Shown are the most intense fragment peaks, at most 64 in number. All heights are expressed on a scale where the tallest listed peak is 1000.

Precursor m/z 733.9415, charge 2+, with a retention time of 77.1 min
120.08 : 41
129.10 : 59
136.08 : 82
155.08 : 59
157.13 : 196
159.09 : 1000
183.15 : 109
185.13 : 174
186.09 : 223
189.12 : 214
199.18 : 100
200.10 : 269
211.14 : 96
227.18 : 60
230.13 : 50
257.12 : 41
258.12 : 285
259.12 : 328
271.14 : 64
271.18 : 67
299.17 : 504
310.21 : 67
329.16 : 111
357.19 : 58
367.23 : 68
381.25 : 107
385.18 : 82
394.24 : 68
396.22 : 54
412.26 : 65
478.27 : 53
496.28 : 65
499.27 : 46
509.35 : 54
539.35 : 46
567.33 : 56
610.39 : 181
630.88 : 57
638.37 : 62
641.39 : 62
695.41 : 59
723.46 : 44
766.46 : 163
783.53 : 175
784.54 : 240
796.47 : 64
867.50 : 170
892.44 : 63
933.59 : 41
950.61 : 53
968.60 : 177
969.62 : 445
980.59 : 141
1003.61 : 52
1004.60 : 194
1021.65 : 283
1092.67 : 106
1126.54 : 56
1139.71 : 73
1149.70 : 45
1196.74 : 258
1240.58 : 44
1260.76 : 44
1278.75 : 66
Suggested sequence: QGIITKPIVAWAIG [firm]
Molecular formula: C70H115N17O17; Calculated monoisotopic mass: 1465.8657 Da; Mass error: +1.9 ppm; Species: Sordaria macrospora; Neutral mass: 1465.868 Da
Annotated peaks: 159.09 imm(W) | 299.17 b3 | 1021.65 b10 | 186.09 b2 | 189.12 y2 | 1004.60 b10-NH3 | 329.16 int(AWA) | 381.25 int(PIVA) | 394.24 b4-H2O | 271.18 a3 | 310.21 int(PIV) | 1278.75 b12 | 496.28 b5-NH3 | 412.26 b4 | 638.37 int(PIVAWA) | 641.39 b6 | 630.88 b12-H2O²⁺ | 567.33 int(PIVAW) | 950.61 b9 | 1003.61 b10-H2O | 1260.76 b12-H2O | 933.59 b9-NH3

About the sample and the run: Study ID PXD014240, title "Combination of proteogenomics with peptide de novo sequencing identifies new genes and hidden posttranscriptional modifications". In terms of species, the sample is from Sordaria macrospora. Sample conditions: strain: R19027 (wild type); genotype: wild type; genome: PRJNA391581; material: mycelium; time: 7 days; medium: BMM liquid medium; method: trypsin digestion, pH 8. Proteins were subjected to digestion with trypsin.